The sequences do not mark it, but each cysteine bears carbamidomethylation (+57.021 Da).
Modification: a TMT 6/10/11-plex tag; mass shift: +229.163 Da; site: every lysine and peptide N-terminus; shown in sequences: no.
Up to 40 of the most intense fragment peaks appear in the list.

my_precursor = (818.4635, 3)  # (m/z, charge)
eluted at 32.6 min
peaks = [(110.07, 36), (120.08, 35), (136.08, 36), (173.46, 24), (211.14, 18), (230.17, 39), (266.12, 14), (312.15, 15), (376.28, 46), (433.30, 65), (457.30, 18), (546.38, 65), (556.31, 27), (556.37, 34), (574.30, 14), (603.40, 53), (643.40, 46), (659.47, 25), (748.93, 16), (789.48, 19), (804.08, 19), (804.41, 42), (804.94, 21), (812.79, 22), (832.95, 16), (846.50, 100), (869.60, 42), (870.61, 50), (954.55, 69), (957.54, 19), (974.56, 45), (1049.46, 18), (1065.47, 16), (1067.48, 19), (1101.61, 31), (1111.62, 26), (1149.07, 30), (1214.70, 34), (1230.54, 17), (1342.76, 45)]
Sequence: AGVVSPVDFLQHQGWGGIK
Probability: 99%
Other contenders: n/a
Modified residues: only the fixed ones | Elemental formula: C108[13C]8H179N27[15N]2O29 | Precursor mass error: +2.2 ppm | Matched intensity: 63% | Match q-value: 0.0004 | Taxon: Homo sapiens | Neutral mass: 2452.369 Da
Interpreted peaks: 110.07 imm. H; 120.08 imm. F; 230.17 cleaved tag; 266.12 internal QH; 312.15 internal PVD; 376.28 y1; 457.30 b3; 546.38 y3; 556.31 y8^2+; 556.37 b4; 603.40 y4; 643.40 b5; 789.48 y5; 832.95 b14^2+; 846.50 y6; 954.55 b8; 957.54 y7-NH3; 974.56 y7; 1101.61 b9; 1111.62 y8; 1214.70 b10; 1342.76 b11

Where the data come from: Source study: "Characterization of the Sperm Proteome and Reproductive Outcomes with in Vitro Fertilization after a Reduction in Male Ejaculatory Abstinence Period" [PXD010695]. The material is from Homo sapiens. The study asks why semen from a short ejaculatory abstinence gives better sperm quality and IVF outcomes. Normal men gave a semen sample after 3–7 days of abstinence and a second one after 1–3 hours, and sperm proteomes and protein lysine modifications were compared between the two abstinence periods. The sample: material: sperm from semen; clinical group: normal. Proteolysis was carried out with trypsin. Recorded with HCD fragmentation (instrument: Orbitrap Fusion).